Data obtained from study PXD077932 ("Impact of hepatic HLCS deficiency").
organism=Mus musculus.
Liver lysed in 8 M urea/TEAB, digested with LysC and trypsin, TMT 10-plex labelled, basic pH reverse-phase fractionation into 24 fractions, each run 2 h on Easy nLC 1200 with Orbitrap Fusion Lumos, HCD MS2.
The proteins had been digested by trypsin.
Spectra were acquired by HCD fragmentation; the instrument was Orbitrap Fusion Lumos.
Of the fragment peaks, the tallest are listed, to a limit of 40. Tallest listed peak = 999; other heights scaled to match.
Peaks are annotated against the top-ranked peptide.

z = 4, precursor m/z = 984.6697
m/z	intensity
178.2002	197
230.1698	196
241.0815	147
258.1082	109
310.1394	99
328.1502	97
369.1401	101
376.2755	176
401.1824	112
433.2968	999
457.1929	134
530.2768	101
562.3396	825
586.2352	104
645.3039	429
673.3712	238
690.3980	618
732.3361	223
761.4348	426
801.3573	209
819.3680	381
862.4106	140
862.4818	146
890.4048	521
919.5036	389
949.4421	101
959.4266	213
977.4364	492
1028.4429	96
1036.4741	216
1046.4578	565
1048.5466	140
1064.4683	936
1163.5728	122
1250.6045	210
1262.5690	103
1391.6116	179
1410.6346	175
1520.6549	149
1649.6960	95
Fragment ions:
376.2755: y1 +K[TMT6plex]
433.2968: y2 +G
562.3396: y3 +E
690.3980: y4 +Q
761.4348: y5 +A
862.4818: y6 +T
919.5036: y7 +G
1048.5466: y8 +E
1163.5728: y9 +D
1250.6045: y10 +S
1410.6346: y11 +C[Carbamidomethyl]
530.2768: b4
645.3039: b5 +D
732.3361: b6 +S
819.3680: b7 +S
890.4048: b8 +A
977.4364: b9 +S
1064.4683: b10 +S
1262.5690: b12 +PT
1391.6116: b13 +E
1520.6549: b14 +E
1649.6960: b15 +E
673.3712: y4-NH3
801.3573: b7-H2O
959.4266: b9-H2O
1046.4578: b10-H2O
862.4106: a8
949.4421: a9
1036.4741: a10
258.1082: int. EQ
310.1394: int. PTE-H2O
328.1502: int. PTE
457.1929: int. PTEE
586.2352: int. PTEEE
230.1698: whole tag
Peptide: [TMT6plex]-EGGGDSSASSPTEEEQEQGEM[Oxidation]SAC[Carbamidomethyl]SDEGTAQEGK[TMT6plex] (confidence 99%)
PTMs: a TMT 6/10/11-plex tag on the N-terminus, oxidation on M21, carbamidomethylation on C24 and a TMT 6/10/11-plex tag on K34; Molecular formula: C147[13C]8H245N41[15N]2O72S2; Mass error: +0.4 ppm; Species: Mus musculus; Measured neutral mass: 3934.650 Da; Residues whose order the peaks leave open: E1-G4, P11-T12, Q16-A23